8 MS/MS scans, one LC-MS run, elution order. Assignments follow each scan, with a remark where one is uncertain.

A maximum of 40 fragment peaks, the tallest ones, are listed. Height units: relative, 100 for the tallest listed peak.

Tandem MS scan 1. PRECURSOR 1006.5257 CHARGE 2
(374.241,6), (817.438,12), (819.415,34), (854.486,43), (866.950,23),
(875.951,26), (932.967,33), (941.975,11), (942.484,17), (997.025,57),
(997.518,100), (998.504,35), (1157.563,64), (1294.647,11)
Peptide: GGGVTFAARPQDHSQKLNK picked at isotope +1 [90%]
Formula: C86H139N29O27 | Theoretical neutral mass: 2010.0395 Da | Matched intensity: 87% | Protein: Large ribosomal subunit protein uL4 (rplD, Q88QN4)
Peak identities: p-NH3 2+ 997.518; b12 1157.563; p-H2O 2+ 997.025; y7 854.486; b16 2+ 819.415; b18 2+ 932.967; b17 2+ 875.951; b17-H2O 2+ 866.950; b9 817.438; b13 1294.647; y3 374.241

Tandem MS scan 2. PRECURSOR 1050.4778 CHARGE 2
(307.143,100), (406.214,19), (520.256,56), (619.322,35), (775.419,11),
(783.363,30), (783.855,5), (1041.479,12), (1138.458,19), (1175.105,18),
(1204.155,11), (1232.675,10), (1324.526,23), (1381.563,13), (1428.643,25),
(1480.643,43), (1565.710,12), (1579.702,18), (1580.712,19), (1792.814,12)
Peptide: SPTFTHGSC(+57.02)YWGVVNVC(+57.02)K picked at isotope +1 [99%]
Formula: C93H135N25O27S2 | Theoretical neutral mass: 2097.9401 Da | Matched intensity: 91% | Protein: Uncharacterized protein (PP_5641, A0A140FWJ4)
Peak identities: y2 307.143; y4 520.256; b13 1480.643; y5 619.322; y13 2+ 783.363; y12 1428.643; b11 1324.526; b10 1138.458; b14 M+1 1580.712; y3 406.214; b14 1579.702; b12 1381.563; p-NH3 2+ 1041.479; y13 1565.710; b16 1792.814; y7 775.419

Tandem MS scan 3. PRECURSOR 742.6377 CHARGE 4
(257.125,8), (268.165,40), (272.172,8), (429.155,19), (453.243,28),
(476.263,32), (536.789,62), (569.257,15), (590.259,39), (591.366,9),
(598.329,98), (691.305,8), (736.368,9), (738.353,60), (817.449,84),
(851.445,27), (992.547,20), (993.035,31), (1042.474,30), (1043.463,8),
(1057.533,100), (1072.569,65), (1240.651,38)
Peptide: ANAPVPAAAEEPQAAAPVAPAPSAPEPSLFK picked at isotope +1 [60%] / something else [40%]
Peak identities: y7 817.449; y10 1072.569; y10 2+ 536.789; internal APV 268.165; y12 1240.651; b5 453.243; internal PAAAEE 569.257; b3 257.125

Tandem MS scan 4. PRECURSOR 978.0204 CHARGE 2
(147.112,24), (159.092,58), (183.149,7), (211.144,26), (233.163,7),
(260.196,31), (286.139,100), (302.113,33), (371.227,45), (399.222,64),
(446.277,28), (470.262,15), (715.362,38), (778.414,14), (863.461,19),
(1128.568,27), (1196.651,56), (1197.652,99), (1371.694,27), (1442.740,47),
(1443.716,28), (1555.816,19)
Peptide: IDGILADKYVQYEWLK picked at isotope +1 [98%]
Formula: C93H140N20O26 | Theoretical neutral mass: 1953.0248 Da | Matched intensity: 62% | Protein: L-arginine ABC transporter-periplasmic binding subunit (artJ, Q88R52)
Peak identities: b3 286.139; b4 399.222; immonium W 159.092; y11 1442.740; a4 371.227; y2 260.196; y3 446.277; y10 1371.694; y8 1128.568; y1 147.112; y14 2+ 863.461; y12 1555.816; y12 2+ 778.414

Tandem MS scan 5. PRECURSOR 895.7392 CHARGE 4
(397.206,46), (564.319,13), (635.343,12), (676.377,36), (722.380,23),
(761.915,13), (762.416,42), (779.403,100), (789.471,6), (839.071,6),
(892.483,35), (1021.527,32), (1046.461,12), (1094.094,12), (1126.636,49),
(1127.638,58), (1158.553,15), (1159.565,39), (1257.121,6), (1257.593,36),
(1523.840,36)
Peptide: AKAPPLDLKAPGLHMVLFADTLGSLEIGSPVTYR picked at isotope +2 [60%] / something else [40%]
Peak identities: y7 779.403; b15-NH3 2+ 762.416; b15-NH3 1523.840; y8 892.483; y9 1021.527; y6 722.380; y5 635.343; b21 2+ 1094.094

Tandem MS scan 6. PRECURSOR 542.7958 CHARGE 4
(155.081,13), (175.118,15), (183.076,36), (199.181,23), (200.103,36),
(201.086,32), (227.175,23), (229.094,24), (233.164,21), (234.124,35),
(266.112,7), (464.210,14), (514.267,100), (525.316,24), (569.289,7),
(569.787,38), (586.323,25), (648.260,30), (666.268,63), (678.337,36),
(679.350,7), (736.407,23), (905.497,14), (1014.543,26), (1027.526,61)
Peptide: LLMLDLLAEQPGHGYDLIR picked at isotope +1 [90%]
Formula: C98H159N25O28S | Theoretical neutral mass: 2166.1507 Da | Matched intensity: 56% | Protein: Transcriptional regulator, PadR family (PP_1057, Q88NZ6)
Peak identities: y9 2+ 514.267; y9 1027.526; y10-NH3 2+ 569.787; internal AE-H2O 183.076; y12 2+ 678.337; internal AE 201.086; b5 586.323; b2 227.175; a2 199.181; y1 175.118; internal PG 155.081; y10-H2O 2+ 569.289

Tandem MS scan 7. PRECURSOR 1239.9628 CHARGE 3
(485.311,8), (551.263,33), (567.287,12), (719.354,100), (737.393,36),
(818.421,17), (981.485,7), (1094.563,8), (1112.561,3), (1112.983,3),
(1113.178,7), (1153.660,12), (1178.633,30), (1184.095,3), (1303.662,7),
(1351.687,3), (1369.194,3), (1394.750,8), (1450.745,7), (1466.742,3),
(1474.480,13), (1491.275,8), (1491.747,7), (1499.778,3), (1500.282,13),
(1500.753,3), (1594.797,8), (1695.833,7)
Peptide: GGTTHLGLPVFN(+0.98)TVKEAVEATGADASVIYVPAPFC(+57.02)K [50%] / something else [50%]
Peak identities: y6 719.354; b8 737.393; y4 551.263; y7 818.421; b30 2+ 1500.282; b6 567.287; y9 1094.563; y28 2+ 1491.275; y15 1594.797; y8 981.485; y16 1695.833; b27-H2O 2+ 1303.662; b29 2+ 1450.745; b30-NH3 2+ 1491.747; b24 2+ 1184.095; y12 1351.687; y13 1466.742; b28 2+ 1369.194

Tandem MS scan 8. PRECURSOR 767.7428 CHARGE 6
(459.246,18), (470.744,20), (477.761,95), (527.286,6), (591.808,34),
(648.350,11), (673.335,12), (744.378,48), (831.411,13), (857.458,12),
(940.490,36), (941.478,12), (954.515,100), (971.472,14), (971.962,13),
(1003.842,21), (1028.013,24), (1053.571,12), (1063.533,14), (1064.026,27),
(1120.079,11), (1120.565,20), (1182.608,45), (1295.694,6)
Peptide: IADRIEQNLELLAITETWDNGKPIRETLNADIPLAVDHFR picked at isotope +1 [25%] / IADRIEQNLEILAITETWDNGKPIRETLNADIPLAVDHFR picked at isotope +1 [25%] / IADRIEQNLELLAITETWDN(+0.98)GKPIRETLNADIPLAVDHFR [5%] / something else [45%]
Peak identities for the leading candidate: y8 954.515; y8 2+ 477.761; y6 744.378; b10 1182.608; b8 940.490; b10 2+ 591.808; b8 2+ 470.744; y3 459.246; y5 673.335; b9 1053.571; y7 857.458; b11 2+ 648.350; b9 2+ 527.286; b11 1295.694

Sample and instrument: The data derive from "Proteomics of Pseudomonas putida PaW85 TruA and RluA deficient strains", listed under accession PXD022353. This one is from Pseudomonas putida KT2440. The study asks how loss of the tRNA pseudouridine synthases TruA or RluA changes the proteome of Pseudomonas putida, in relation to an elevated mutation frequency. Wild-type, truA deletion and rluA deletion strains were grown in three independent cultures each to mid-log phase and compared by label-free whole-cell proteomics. Experimental condition: strain: PaW85 (KT2440 isogenic); material: whole cells; genotype: truA deletion; medium: M9 glucose + casamino acids; time: mid-log phase. Proteins were proteolysed with trypsin. Spectra from LTQ Orbitrap XL.